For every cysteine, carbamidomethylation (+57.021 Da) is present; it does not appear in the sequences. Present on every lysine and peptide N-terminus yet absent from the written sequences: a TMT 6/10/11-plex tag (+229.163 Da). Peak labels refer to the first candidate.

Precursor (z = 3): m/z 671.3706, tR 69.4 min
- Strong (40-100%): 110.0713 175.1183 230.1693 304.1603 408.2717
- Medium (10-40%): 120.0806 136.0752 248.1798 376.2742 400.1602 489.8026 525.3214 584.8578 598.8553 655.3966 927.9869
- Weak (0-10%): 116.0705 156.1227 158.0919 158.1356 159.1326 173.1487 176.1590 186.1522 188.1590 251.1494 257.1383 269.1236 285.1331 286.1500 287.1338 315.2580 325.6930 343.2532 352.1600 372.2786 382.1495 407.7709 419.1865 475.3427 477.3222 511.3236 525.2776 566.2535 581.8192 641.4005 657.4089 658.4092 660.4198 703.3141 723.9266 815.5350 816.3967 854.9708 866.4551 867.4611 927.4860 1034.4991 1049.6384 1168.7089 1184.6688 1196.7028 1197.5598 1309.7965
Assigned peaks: H immonium (110.0713), F immonium (120.0806), Y immonium (136.0752), y1-NH3 (158.0919), y1 (175.1183), intact tag (230.1693), internal IH (251.1494), internal HF-CO (257.1383), internal HF (285.1331), y2-H2O (286.1500), y2-NH3 (287.1338), y2 (304.1603), a1 (315.2580), b1 (343.2532), y5++ (352.1600), internal HFD (400.1602), b3++ (408.2717), y3 (419.1865), b4++ (489.8026), b5++ (525.3214), y4 (566.2535), b6++ (598.8553), b7++ (655.3966), y5 (703.3141), b8++ (723.9266), b3 (815.5350), y6 (816.3967), b10++ (854.9708), y8 (1034.4991), b5 (1049.6384), a6 (1168.7089), b6 (1196.7028), y9 (1197.5598), b7 (1309.7965)
Assignment: LKDYAFIHFDER, 0.99
Calculated monoisotopic mass: 2011.0933 Da
Share of listed intensity explained: 77%
Bonds covered: 10 of 11
From protein: Heterogeneous nuclear ribonucleoprotein Q (Syncrip, Q7TMK9)
Protein positions: 370-381
Taxon: Mus musculus
Order not shown by the fragments: K2-D3

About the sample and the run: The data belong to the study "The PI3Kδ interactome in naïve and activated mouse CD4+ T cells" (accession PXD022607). The sample was prepared from Mus musculus. Affinity purification of biotin-tagged PI3K p110δ from primary mouse CD4+ T cells, compared with control purifications from BirA-only mice, identifies the p110δ interactome. Purifications from unstimulated and TCR-stimulated cells were compared, and the interactome of naïve CD4+ T cells was compared with that of IL-2-expanded T cell blasts. Three independent experiments were TMT10plex-labelled and pooled. The sample: material: CD4+ T cell blasts; extract: streptavidin affinity purification; mixed: p110δ-AviTag vs control pull-down, unstimulated vs TCR-stimulated. The proteins had been digested by trypsin. Acquired on Q Exactive Plus with HCD.